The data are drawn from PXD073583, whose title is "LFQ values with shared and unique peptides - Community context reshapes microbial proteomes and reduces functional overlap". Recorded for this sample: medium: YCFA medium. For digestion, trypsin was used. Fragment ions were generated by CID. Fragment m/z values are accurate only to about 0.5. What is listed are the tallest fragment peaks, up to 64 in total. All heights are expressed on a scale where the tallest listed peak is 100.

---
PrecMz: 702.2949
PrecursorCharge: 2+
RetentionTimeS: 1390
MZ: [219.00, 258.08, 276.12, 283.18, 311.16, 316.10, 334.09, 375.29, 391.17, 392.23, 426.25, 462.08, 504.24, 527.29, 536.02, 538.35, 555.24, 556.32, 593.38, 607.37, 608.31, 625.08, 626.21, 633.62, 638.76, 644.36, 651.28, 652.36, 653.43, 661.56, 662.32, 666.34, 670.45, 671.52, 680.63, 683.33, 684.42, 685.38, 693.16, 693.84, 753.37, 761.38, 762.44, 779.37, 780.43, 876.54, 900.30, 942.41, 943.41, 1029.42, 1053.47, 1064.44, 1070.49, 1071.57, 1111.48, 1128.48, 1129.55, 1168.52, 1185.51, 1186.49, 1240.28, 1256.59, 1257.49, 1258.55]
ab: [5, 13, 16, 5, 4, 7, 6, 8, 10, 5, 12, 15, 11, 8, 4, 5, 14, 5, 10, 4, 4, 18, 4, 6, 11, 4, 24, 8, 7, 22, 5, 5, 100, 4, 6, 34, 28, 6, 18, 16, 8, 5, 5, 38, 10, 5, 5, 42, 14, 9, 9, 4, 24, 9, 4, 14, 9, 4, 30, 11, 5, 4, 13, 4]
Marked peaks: 219.00 b2; 258.08 y2-18; 276.12 y2; 316.10 b3-18; 334.09 b3; 375.29 y3; 462.08 b4; 504.24 y4; 593.38 y9(2+); 625.08 b5; 626.21 b5+i; 651.28 y5; 652.36 y5+i; 693.16 precursor-18(2+); 753.37 b6; 761.38 y6-18; 779.37 y6; 780.43 y6+i; 900.30 b7; 942.41 y7; 943.41 y7+i; 1029.42 b8; 1053.47 y8-17; 1070.49 y8; 1071.57 y8+i; 1111.48 b9-17; 1128.48 b9; 1129.55 b9+i; 1168.52 y9-17; 1185.51 y9; 1186.49 y9+i; 1256.59 y10; 1257.49 b10; 1258.55 b10+i
Sequence: M(+15.99)ADQYQM(+15.99)EVEK
Estimated confidence: confident
Chemical formula: C57H90N14O23S2; Monoisotopic mass: 1402.5745 Da; Precursor mass error: +0.6 ppm; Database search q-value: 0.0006; Measured neutral mass: 1402.575 Da